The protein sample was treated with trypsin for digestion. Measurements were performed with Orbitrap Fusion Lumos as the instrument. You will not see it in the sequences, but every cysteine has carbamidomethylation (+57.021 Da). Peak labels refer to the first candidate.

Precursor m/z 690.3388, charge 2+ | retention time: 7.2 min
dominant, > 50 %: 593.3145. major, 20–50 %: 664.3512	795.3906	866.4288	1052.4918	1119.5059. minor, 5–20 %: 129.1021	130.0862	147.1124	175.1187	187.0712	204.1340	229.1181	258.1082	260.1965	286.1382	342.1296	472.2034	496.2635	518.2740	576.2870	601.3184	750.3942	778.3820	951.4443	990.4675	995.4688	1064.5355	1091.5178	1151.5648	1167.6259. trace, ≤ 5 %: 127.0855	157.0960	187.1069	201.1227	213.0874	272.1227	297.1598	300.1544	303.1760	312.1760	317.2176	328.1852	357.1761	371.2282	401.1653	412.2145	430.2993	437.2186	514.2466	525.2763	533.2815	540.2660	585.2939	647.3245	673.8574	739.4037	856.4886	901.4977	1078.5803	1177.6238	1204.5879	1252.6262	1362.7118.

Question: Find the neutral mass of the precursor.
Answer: Neutral mass = 2 × (m/z − 1.00728) = 1378.663 Da.

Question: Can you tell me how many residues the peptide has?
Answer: Residues: 13.

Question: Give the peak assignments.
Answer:
175.1187  y(1) +R
312.1760  y(2) +H
496.2635  y(4) +PS
593.3145  y(5) +P
664.3512  y(6) +A
795.3906  y(7) +M
866.4288  y(8) +A
995.4688  y(9) +E
1052.4918  y(10) +G
1151.5648  y(11) +V
576.2870  y(11)^2
229.1181  b(2) +LD
328.1852  b(3) +V
514.2466  b(5) +GE
585.2939  b(6) +A
647.3245  y(6)-NH3
201.1227  a(2)
129.1021  int(VG-CO)
157.0960  int(VG)
187.0712  int(GE)
258.1082  int(GEA)
272.1227  int(DVG)
286.1382  int(VGE)
357.1761  int(VGEA)
401.1653  int(DVGE)

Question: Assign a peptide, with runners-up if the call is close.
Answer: LDVGEAMAPPSHR (99%)

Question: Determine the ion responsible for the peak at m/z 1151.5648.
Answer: m/z: 1151.5648 | Ion: y(11) | Description: the last 11 residues (VGEAMAPPSHR), charge 1+